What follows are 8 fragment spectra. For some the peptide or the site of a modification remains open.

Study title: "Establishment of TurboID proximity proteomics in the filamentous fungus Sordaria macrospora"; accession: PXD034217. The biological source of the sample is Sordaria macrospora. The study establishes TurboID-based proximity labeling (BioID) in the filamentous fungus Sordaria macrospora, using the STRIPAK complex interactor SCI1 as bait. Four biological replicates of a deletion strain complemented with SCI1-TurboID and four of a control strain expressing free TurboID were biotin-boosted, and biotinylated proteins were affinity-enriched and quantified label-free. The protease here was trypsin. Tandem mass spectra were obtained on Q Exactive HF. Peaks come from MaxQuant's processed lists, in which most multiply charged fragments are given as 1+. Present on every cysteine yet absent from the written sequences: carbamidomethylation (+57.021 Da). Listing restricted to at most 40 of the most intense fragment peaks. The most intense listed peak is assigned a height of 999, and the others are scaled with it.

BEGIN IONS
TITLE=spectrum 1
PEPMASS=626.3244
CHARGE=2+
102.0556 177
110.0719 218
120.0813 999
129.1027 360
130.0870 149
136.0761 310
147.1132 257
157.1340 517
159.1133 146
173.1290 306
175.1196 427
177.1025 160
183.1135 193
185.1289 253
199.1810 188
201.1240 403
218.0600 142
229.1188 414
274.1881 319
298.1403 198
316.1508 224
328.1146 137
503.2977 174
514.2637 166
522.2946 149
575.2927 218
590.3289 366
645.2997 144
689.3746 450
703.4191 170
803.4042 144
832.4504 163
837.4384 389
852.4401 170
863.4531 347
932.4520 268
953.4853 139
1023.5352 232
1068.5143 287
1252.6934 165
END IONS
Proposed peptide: IDSVSLDFLDK - 99%
Bonds covered: 5 of 10; Species: Sordaria macrospora
What each peak is: 147.11 y1 | 522.29 y4 | 837.44 y7 | 1023.54 y9 | 229.12 b2 | 316.15 b3 | 129.10 y1-H2O | 130.09 y1-NH3 | 298.14 b3-H2O | 201.12 a2 | 120.08 immonium F

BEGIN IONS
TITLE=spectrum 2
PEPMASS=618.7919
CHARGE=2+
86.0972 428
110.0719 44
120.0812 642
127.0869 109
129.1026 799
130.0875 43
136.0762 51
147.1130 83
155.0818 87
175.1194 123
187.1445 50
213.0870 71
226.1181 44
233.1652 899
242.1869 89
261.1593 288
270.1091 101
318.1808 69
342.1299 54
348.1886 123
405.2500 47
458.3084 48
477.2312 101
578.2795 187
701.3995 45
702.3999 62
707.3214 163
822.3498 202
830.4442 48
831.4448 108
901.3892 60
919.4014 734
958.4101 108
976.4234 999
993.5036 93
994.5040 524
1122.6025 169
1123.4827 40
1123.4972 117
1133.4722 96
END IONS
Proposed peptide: LFGPDETESNK - 99%
Bonds covered: 10 of 10; Species: Sordaria macrospora
What each peak is: 147.11 y1 | 348.19 y3 | 477.23 y4 | 578.28 y5 | 707.32 y6 | 822.35 y7 | 919.40 y8 | 1123.50 y10 | 261.16 b2 | 318.18 b3 | 976.42 b9 | 129.10 y1-H2O | 130.09 y1-NH3 | 901.39 y8-H2O | 958.41 b9-H2O | 233.17 a2 | 127.09 internal-GP-CO | 155.08 internal-GP | 213.09 internal-PD | 270.11 internal-GPD | 342.13 internal-PDE | 86.10 immonium L/I | 120.08 immonium F

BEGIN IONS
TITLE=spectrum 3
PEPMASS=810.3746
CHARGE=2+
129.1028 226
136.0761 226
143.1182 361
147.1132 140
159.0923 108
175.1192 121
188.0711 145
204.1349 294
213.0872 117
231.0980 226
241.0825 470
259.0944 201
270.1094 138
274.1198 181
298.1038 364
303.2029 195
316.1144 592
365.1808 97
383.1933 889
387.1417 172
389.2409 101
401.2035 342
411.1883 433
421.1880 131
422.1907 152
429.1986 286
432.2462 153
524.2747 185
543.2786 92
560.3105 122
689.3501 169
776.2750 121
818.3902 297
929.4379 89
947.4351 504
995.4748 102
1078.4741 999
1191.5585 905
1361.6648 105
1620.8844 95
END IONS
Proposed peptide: EEGIIMEEEQEVGK - 99%
Bonds covered: 12 of 13; Species: Sordaria macrospora
What each peak is: 147.11 y1 | 204.13 y2 | 303.20 y3 | 432.25 y4 | 560.31 y5 | 689.35 y6 | 818.39 y7 | 947.44 y8 | 1078.47 y9 | 1191.56 y10 | 1361.66 y12 | 259.09 b2 | 316.11 b3 | 429.20 b4 | 129.10 y1-H2O | 543.28 y5-NH3 | 241.08 b2-H2O | 298.10 b3-H2O | 411.19 b4-H2O | 524.27 b5-H2O | 231.10 a2 | 401.20 a4

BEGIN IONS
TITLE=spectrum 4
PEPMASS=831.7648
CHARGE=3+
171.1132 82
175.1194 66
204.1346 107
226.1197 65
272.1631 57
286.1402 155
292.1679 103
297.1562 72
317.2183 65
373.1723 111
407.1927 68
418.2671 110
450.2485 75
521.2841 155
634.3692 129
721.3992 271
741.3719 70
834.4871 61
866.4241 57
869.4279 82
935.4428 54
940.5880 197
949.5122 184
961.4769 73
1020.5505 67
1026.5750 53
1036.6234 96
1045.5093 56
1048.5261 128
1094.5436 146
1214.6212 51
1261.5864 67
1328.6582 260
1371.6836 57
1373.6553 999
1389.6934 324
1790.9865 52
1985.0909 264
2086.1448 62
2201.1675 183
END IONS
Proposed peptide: IPM(ox)NSVHAVTVPGAAAGWVDTVER - 60%; alternatively something else - 40%
What each peak is: 175.12 y1 | 961.48 y8 | 1328.66 y13 | 866.42 b8 | 1048.53 b10-H2O

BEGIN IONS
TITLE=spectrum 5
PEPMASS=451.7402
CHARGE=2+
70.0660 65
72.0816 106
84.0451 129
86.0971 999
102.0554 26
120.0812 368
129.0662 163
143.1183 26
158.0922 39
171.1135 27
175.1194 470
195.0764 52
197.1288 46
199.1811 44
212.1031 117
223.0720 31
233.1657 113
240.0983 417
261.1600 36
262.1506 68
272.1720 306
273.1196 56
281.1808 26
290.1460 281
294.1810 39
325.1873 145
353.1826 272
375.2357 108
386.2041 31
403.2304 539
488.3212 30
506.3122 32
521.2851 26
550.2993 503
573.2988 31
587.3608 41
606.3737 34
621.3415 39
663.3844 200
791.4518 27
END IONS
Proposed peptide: (pyro)-QQLFLDR - 99%
Bonds covered: 5 of 6; Species: Sordaria macrospora
What each peak is: 175.12 y1 | 290.15 y2 | 403.23 y3 | 550.30 y4 | 663.38 y5 | 240.10 b2 | 353.18 b3 | 158.09 y1-NH3 | 273.12 y2-NH3 | 386.20 y3-NH3 | 223.07 b2-NH3 | 84.05 a1 | 212.10 a2 | 325.19 a3 | 233.17 internal-LF-CO | 261.16 internal-LF | 86.10 immonium L/I | 120.08 immonium F

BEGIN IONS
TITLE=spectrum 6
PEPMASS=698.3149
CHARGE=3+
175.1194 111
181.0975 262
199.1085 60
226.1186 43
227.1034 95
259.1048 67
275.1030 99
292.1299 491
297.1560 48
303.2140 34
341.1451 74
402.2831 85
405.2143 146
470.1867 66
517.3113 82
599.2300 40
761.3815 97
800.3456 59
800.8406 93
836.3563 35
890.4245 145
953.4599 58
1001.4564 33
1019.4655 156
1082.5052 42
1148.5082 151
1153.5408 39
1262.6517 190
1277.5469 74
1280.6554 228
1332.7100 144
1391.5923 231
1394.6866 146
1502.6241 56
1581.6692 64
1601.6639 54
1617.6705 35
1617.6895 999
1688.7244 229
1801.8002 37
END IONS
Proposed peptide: YQLAPENEEEEEDDVKR - 99%
Bonds covered: 13 of 16; Species: Sordaria macrospora
What each peak is: 175.12 y1 | 303.21 y2 | 402.28 y3 | 517.31 y4 | 761.38 y6 | 890.42 y7 | 1019.47 y8 | 1148.51 y9 | 1277.55 y10 | 1391.59 y11 | 1617.69 y13 | 1688.72 y14 | 1801.80 y15 | 292.13 b2 | 405.21 b3 | 1001.46 y8-H2O | 1502.62 y12-H2O | 800.35 y13-H2O(2+) | 800.84 y13-NH3(2+) | 836.36 y14-NH3(2+) | 275.10 b2-NH3 | 199.11 internal-PE-CO | 227.10 internal-PE | 341.15 internal-PEN | 470.19 internal-PENE | 599.23 internal-PENEE

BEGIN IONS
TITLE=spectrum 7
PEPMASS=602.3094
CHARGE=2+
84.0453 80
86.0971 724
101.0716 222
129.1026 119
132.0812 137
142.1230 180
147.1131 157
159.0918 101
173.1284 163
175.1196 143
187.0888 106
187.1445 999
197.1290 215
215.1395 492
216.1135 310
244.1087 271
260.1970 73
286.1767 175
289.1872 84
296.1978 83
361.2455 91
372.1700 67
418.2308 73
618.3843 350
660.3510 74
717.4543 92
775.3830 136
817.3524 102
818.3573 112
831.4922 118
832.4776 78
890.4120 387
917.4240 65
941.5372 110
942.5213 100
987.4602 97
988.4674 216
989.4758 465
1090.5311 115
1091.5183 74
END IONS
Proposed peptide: ITVDDLEEAAK - 99%
Bonds covered: 8 of 10; Species: Sordaria macrospora
What each peak is: 147.11 y1 | 289.19 y3 | 418.23 y4 | 660.35 y6 | 775.38 y7 | 890.41 y8 | 989.48 y9 | 1090.53 y10 | 215.14 b2 | 129.10 y1-H2O | 197.13 b2-H2O | 296.20 b3-H2O | 187.14 a2 | 84.05 immonium E-H2O | 86.10 immonium L/I

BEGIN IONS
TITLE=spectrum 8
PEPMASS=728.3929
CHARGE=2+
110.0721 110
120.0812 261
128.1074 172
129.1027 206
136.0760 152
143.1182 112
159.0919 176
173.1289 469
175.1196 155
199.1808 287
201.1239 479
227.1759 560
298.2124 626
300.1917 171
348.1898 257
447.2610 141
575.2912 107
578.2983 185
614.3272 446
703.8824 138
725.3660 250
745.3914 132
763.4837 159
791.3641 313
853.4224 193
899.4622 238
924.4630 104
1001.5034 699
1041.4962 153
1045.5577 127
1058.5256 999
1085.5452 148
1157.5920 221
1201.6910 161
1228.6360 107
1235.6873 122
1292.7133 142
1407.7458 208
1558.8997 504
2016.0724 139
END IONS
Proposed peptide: SLVAWGLDPVENR - 90%
Bonds covered: 6 of 12; Species: Sordaria macrospora
What each peak is: 175.12 y1 | 899.46 y8 | 1085.55 y9 | 201.12 b2 | 300.19 b3 | 614.33 b6 | 173.13 a2 | 159.09 immonium W